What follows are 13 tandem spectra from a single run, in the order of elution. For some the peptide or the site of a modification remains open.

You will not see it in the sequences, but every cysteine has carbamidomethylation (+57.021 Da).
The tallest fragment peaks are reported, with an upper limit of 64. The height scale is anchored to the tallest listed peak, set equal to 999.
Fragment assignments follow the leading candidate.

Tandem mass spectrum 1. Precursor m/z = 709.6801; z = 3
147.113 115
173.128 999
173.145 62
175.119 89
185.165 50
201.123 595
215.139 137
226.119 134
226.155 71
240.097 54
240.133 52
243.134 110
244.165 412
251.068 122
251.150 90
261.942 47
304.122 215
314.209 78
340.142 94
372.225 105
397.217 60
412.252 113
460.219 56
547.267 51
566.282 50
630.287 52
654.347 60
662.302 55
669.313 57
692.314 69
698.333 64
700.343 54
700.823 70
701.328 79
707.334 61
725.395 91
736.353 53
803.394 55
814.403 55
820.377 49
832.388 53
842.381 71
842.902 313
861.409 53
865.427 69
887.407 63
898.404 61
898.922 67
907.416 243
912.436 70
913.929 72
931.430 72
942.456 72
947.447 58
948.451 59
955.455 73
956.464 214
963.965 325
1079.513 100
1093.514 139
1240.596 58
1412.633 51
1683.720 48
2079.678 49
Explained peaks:
147.113: y1
173.128: a2
201.123: b2
215.139: internal LE-CO
226.155: y2-H2O
243.134: internal LE
244.165: y2
314.209: b3
412.252: y4
547.267: y11++
566.282: y6-NH3
654.347: y7
698.333: b7-NH3
725.395: y8
842.902: y17++
898.404: b18-NH3++
898.922: y18-NH3++
907.416: y18++
942.456: b19++
955.455: y19-NH3++
956.464: y10
963.965: y19++
1093.514: y11
1240.596: y12
Hits:
* TVLEGNTATFHCAAAGNPAPK, 0.99
Molecular formula: C91H143N27O30S | Mass error: -1.4 ppm | Order not shown by the fragments: T1-V2, G5-T9, C12-A13, A15-N17, P18-A19

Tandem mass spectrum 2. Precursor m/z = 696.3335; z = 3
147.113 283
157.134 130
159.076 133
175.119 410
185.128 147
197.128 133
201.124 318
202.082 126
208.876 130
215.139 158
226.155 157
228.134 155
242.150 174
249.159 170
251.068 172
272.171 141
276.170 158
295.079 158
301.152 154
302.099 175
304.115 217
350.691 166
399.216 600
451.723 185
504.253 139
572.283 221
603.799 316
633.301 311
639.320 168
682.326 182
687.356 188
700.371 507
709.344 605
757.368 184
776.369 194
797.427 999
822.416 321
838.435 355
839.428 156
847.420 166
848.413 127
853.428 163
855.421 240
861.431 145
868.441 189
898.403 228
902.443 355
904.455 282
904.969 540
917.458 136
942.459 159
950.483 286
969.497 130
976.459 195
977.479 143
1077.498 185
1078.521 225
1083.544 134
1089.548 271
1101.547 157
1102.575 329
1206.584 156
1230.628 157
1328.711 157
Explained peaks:
175.119: y1
295.079: b2
350.691: y7++
399.216: y8++
504.253: y5
700.371: y7
797.427: y8
853.428: y16++
969.497: y10
1083.544: y11
1230.628: y12
Hits:
* M[+15.9949]M[+15.9949]SPIQHFNTAPPVGSANR, 0.99
Molecular formula: C88H139N27O28S2 | Mass error: +3.0 ppm | Order not shown by the fragments: P4-H7, T10-A11, P13-V14, G15-N18

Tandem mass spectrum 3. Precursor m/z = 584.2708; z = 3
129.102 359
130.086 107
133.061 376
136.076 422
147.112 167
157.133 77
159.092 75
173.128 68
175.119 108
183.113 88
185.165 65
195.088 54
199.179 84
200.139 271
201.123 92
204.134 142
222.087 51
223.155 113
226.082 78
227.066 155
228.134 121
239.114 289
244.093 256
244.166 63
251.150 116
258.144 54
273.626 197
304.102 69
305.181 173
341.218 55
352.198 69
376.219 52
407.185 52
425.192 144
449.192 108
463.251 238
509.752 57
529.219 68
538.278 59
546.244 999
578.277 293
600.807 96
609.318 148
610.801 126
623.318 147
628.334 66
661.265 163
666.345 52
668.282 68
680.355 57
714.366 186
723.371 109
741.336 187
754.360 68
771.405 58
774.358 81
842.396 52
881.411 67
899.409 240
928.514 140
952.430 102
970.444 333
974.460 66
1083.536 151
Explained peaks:
129.102: y1-H2O
130.086: y1-NH3
136.076: imm(Y)
147.112: y1
159.092: imm(W)
204.134: y2
226.082: b2-H2O
227.066: b2-NH3
244.093: b2
305.181: y3
352.198: internal THI
376.219: y4
407.185: internal WTH-H2O
425.192: internal WTH
463.251: y5
538.278: internal WTHI
578.277: y6
610.801: y12++
668.282: b5
741.336: y7
754.360: y14++
899.409: y9
952.430: y10-H2O
970.444: y10
1083.536: y11
Hits:
* DQWTHIAGTYDSATGK, 0.99
Molecular formula: C76H111N21O27 | Mass error: -3.0 ppm | Order not shown by the fragments: D1-Q2, W3-T4, G8-T9

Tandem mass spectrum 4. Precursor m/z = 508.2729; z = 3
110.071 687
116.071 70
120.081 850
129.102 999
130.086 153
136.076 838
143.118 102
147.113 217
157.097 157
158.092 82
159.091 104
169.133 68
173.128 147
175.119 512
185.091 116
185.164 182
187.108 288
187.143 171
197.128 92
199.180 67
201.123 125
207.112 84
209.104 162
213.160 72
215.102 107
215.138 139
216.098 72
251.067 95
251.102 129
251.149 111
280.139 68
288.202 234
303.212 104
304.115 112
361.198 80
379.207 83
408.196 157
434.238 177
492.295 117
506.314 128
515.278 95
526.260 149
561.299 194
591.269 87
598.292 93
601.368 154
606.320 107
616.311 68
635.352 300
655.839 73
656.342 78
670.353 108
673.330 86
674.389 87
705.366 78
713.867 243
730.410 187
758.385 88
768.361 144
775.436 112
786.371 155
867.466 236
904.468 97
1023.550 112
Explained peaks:
136.076: imm(Y)
158.092: y1-NH3
175.119: y1
303.212: y2
379.207: y6-H2O++
561.299: y4
674.389: y5
775.436: y6
904.468: y7
Hits:
* YKDVLETLEEKR, 0.99
Molecular formula: C67H111N17O23 | Mass error: -4.6 ppm | Order not shown by the fragments: Y1-L5

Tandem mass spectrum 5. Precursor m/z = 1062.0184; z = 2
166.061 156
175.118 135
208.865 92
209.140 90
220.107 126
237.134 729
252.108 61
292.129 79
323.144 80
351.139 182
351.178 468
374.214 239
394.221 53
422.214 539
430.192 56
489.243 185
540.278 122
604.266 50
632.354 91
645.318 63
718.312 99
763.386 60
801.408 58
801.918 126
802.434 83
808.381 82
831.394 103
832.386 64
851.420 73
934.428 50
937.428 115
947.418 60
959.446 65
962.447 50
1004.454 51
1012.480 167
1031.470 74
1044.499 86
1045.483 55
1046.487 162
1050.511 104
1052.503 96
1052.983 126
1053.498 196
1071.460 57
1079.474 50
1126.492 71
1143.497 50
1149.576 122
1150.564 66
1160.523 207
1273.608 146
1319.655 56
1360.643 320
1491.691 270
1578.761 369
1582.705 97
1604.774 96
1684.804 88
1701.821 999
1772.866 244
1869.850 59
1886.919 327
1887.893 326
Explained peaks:
175.118: y1
209.140: a2
237.134: b2
252.108: internal HN
323.144: internal HNA
351.178: b3
374.214: y3
394.221: a4
422.214: b4
489.243: y4
604.266: y5
632.354: b6
718.312: y6
763.386: b7
831.394: y7
851.420: y15++
959.446: y8
1012.480: y18++
1046.487: y9
1053.498: precursor-NH3++
1143.497: y10-NH3
1160.523: y10
1273.608: y11
1360.643: y12
1491.691: y13
1604.774: y14
1684.804: y15-NH3
1701.821: y15
1772.866: y16
1869.850: y17-NH3
1886.919: y17
Hits:
* VHNAPIMSLNSQLNDDAQR, 0.99
Molecular formula: C87H143N29O31S | Mass error: -0.1 ppm | Order not shown by the fragments: A17-Q18

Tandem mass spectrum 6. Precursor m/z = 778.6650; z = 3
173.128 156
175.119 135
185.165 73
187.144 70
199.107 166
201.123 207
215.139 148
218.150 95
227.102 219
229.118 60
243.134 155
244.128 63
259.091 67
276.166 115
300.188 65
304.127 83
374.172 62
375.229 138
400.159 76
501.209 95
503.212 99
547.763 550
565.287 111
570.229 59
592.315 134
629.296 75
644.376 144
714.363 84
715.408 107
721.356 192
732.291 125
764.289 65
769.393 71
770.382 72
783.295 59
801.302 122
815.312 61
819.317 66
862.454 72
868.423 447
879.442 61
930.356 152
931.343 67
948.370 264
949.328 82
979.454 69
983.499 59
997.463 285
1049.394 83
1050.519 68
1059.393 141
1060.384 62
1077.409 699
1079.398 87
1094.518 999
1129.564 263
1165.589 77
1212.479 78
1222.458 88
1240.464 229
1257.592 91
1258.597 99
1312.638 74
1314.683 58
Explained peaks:
187.144: internal TL-CO
199.107: internal PE-CO
201.123: y2-NH3
215.139: internal TL
218.150: y2
227.102: internal PE
259.091: internal EE
374.172: internal PEF
400.159: b3
501.209: b4
503.212: internal PEFE
547.763: y9++
570.229: b5-H2O
592.315: y5
629.296: y10++
721.356: y6
732.291: b7
764.289: internal PEFECT
819.317: b8
868.423: y7
930.356: b9-H2O
948.370: b9
979.454: y8-H2O
997.463: y8
1059.393: b10-H2O
1077.409: b10
1094.518: y9
1212.479: a11
1222.458: b11-H2O
1240.464: b11
1257.592: y10
1258.597: y10 iso1
Hits:
* FDHTSGSSEEYPEFECTLAK, 0.99
Molecular formula: C101H144N24O38S | Mass error: -2.7 ppm | Order not shown by the fragments: F1-H3, S5-S7, C16-L18, A19-K20

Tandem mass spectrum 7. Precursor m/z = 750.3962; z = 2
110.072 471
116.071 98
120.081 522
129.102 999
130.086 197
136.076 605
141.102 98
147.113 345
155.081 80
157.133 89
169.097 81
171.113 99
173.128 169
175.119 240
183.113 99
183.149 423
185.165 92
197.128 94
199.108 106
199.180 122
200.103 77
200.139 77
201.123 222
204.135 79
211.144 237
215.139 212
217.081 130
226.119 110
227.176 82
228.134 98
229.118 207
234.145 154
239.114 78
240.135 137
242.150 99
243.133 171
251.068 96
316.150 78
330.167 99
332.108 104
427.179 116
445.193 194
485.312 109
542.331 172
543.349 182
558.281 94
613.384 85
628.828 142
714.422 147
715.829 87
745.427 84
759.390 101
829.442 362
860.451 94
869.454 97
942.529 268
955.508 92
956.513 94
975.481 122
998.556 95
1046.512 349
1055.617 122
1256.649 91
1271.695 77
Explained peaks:
129.102: y1-H2O
130.086: y1-NH3
147.113: y1
201.123: a2
226.119: internal AGP
229.118: b2
316.150: b3
330.167: internal SEL
332.108: internal DSE
427.179: b4-H2O
445.193: b4
485.312: y4
542.331: y5
558.281: b5
714.422: y7
829.442: y8
942.529: y9
1055.617: y10
1271.695: y12
Hits:
* IDSELLDTAGPQLK, 0.90
Molecular formula: C65H110N16O24 | Mass error: -6.7 ppm | Order not shown by the fragments: I1-D2, T8-A9, P11-L13

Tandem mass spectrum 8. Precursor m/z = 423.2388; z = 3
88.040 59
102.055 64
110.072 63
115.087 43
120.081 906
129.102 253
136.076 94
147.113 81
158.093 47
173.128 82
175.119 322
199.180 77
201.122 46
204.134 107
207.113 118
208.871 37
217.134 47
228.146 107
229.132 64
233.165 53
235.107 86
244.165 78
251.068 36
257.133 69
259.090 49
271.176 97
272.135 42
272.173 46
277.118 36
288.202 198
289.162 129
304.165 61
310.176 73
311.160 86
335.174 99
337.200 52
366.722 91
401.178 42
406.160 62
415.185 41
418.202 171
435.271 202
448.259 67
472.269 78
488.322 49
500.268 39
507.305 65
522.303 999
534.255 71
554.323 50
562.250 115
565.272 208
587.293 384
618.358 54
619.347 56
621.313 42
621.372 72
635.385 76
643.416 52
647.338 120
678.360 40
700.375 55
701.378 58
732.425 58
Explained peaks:
102.055: imm(E)
120.081: imm(F)
158.093: y1-NH3
175.119: y1
207.113: internal SF-CO
235.107: internal SF
259.090: internal EE
271.176: y2-NH3
277.118: internal EF
288.202: y2
406.160: internal EEF
435.271: y3
500.268: b4
522.303: y4
534.255: internal KEEF
619.347: a5
621.372: y5
647.338: b5
Hits:
* IKEEFVSFLR, 0.99
Molecular formula: C60H94N14O16 | Mass error: -2.1 ppm | Order not shown by the fragments: I1-E4

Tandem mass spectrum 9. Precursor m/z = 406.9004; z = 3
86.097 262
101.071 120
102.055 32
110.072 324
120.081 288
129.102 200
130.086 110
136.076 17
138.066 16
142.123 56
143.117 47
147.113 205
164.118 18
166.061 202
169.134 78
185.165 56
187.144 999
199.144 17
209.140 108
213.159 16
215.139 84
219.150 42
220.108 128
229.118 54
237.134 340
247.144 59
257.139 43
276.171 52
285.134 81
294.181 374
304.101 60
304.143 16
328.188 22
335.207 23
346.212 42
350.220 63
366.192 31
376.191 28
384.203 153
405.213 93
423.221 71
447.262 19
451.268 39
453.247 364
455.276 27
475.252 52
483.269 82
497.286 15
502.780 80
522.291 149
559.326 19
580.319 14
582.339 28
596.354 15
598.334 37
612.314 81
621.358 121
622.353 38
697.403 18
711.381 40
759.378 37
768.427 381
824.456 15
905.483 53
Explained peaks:
86.097: imm(L/I)
102.055: imm(E)
110.072: imm(H)
120.081: imm(F)
129.102: y1-H2O
130.086: y1-NH3
147.113: y1
185.165: internal IV-CO
187.144: a2
199.144: internal VV
209.140: internal VH-CO
213.159: internal IV
215.139: b2
219.150: internal FV-CO
229.118: internal VE
237.134: internal VH
247.144: internal FV
257.139: internal HF-CO
276.171: y2-H2O
285.134: internal HF
294.181: y2
328.188: internal VVE
346.212: internal FVV
350.220: internal IVH
384.203: internal VHF
405.213: y3-H2O
423.221: y3
451.268: b4
453.247: y7++
475.252: internal FVVE
483.269: internal VHFV
497.286: internal IVHF
502.780: y8++
522.291: y4
559.326: y9++
580.319: b5-H2O
598.334: b5
621.358: y5
697.403: b6
768.427: y6
905.483: y7
Hits:
* TIVHFVVEFK, 0.99
Molecular formula: C60H91N13O14 | Mass error: -1.2 ppm | Order not shown by the fragments: none

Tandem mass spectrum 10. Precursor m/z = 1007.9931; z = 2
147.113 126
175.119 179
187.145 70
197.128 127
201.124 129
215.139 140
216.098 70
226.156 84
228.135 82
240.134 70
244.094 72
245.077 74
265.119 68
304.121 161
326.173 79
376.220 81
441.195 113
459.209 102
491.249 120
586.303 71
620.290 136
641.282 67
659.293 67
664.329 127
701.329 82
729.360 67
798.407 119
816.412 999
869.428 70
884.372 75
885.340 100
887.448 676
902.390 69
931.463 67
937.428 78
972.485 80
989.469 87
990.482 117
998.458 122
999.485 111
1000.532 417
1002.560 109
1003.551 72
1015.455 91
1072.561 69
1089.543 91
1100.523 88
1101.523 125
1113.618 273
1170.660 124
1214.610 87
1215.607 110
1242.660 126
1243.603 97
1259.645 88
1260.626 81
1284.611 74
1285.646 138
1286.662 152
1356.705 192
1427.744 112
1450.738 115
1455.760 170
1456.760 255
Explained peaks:
147.113: y1
187.145: a2
197.128: b2-H2O
215.139: b2
216.098: internal NE-CO
244.094: internal NE
245.077: internal ED
326.173: b3-H2O
376.220: y3
441.195: b4-H2O
459.209: b4
491.249: y4
620.290: y5
641.282: b6-H2O
659.293: b6
798.407: y7-H2O
816.412: y7
884.372: b8-H2O
885.340: b8-NH3
887.448: y8
999.485: precursor-NH3++
1000.532: y9
1015.455: b9
1113.618: y10
1242.660: y11
1356.705: y12
1427.744: y13
Hits:
* LTEDEANELLAPVEDTQK, 0.99
Molecular formula: C85H139N21O35 | Mass error: -1.3 ppm | Order not shown by the fragments: L1-T2, E3-D4, P12-V13, T16-Q17

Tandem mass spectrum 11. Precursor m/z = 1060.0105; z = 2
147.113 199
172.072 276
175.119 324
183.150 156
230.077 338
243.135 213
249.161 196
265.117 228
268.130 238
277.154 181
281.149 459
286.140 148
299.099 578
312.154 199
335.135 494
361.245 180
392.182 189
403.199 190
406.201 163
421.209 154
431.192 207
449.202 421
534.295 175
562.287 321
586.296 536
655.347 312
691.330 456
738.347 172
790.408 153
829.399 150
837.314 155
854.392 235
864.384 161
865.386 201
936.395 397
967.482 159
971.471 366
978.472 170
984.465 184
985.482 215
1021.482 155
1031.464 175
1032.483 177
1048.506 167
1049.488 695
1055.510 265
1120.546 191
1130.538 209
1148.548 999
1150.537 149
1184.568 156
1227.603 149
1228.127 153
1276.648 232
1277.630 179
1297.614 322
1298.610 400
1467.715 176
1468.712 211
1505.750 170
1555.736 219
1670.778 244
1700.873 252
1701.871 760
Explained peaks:
281.149: y2
392.182: y3-H2O
829.399: b7
971.471: y8
1021.482: a9
1031.464: b9-H2O
1049.488: b9
1120.546: a10
1130.538: b10-H2O
1148.548: b10
1227.603: b11-H2O
Hits:
* VLKDDEEGYVPSTYIEYV, 0.60

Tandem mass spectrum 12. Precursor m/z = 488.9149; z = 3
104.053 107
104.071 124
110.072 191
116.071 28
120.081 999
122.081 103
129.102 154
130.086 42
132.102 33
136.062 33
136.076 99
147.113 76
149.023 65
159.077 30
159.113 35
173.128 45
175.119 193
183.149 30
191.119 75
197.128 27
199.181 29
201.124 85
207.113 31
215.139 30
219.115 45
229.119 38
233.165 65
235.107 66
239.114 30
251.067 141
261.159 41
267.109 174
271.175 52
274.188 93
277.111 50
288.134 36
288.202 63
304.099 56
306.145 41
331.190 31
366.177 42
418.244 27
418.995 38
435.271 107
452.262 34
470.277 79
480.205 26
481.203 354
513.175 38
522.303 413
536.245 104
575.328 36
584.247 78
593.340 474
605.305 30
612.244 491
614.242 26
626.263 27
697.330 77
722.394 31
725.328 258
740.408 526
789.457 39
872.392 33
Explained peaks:
104.053: imm(M)
110.072: imm(H)
120.081: imm(F)
159.077: internal AS
175.119: y1
201.124: internal EV-CO
207.113: internal SF-CO
229.119: internal EV
233.165: internal IF-CO
235.107: internal SF
239.114: a2
261.159: internal IF
267.109: b2
271.175: y2-NH3
288.134: internal FAS-H2O
288.202: y2
306.145: internal FAS
366.177: b3
418.244: y3-NH3
435.271: y3
481.203: b4
522.303: y4
575.328: y5-H2O
584.247: a5
593.340: y5
612.244: b5
697.330: a6
722.394: y6-H2O
725.328: b6
740.408: y6
872.392: b7
Hits:
* HEVDMIFASFIR, 0.99
Molecular formula: C67H101N17O18S | Mass error: -0.2 ppm | Order not shown by the fragments: H1-E2

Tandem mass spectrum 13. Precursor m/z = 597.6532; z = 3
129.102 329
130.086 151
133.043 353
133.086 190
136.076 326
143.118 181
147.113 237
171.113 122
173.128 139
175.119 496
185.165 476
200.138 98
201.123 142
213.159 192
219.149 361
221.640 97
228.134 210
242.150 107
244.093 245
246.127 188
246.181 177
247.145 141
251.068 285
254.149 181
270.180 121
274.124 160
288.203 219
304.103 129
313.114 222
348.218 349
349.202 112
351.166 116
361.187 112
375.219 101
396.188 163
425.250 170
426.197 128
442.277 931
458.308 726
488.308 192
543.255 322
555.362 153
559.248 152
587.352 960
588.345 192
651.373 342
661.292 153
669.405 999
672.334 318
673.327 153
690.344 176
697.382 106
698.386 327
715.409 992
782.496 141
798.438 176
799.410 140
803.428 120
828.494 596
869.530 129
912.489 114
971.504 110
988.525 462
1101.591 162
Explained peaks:
133.043: imm(C(cam))
143.118: internal GI-CO
171.113: internal GI
173.128: internal SI-CO
175.119: y1
201.123: internal SI
219.149: a2
242.150: internal LQ
244.093: internal NE
246.127: internal LC-CO
247.145: b2
274.124: internal LC
288.203: y2
349.202: y6-H2O++
361.187: b3
458.308: y4
559.248: b5-H2O
587.352: y5
672.334: b6-H2O
690.344: b6
698.386: y6-NH3
715.409: y6
803.428: b7
828.494: y7
971.504: y8-NH3
988.525: y8
Hits:
* FVNESILCLQEGILR, 0.99
Molecular formula: C79H131N21O24S | Mass error: -1.1 ppm | Order not shown by the fragments: F1-V2, E4-I6, G12-I13

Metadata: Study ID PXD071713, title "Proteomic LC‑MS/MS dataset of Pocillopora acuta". The sample was obtained from Pocillopora acuta. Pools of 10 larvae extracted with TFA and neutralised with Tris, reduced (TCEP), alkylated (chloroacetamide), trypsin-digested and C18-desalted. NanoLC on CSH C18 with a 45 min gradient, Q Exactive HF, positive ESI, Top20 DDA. Conditions of this sample: material: whole larvae (pool of 10); time: stage 4 settler. Enzyme: trypsin. Run on Q Exactive HF, fragmented with HCD.